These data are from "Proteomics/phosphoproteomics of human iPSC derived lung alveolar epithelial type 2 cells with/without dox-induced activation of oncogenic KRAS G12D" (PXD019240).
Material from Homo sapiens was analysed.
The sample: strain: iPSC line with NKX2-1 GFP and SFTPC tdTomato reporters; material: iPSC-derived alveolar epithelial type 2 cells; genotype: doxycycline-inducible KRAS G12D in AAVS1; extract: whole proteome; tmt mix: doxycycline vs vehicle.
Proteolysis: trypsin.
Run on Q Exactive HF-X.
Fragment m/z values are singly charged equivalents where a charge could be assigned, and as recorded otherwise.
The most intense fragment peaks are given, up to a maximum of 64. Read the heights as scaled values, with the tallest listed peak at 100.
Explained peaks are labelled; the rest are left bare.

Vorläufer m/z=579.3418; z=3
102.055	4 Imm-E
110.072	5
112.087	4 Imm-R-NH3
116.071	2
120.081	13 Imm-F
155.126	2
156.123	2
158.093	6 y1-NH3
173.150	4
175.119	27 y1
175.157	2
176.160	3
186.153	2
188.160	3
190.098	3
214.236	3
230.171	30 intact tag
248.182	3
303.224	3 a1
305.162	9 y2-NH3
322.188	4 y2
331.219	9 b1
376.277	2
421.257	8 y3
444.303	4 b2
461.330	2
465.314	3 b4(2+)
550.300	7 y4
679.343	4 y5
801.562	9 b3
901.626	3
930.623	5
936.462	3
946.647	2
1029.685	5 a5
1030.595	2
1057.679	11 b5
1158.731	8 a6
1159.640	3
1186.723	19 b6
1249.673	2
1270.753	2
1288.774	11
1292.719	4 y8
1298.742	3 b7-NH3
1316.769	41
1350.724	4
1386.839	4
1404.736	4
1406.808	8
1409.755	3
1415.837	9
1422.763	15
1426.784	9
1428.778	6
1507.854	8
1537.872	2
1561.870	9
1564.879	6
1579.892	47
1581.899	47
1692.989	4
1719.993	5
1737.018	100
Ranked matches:
1. (tmt)-TLK(tmt)QQEEVFR | 0.99
Molecular formula: C72[13C]8H132N18[15N]2O22
Calculated mass: 1735.0034 Da
Error: +0.1 ppm
Share of listed intensity explained: 32%
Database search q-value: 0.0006
Source protein: Arginine/serine-rich coiled-coil protein 2 (RSRC2, Q7L4I2)
Residues: 392-401
Organism: Homo sapiens
Observed mass: 1735.004 Da
Order not shown by the fragments: none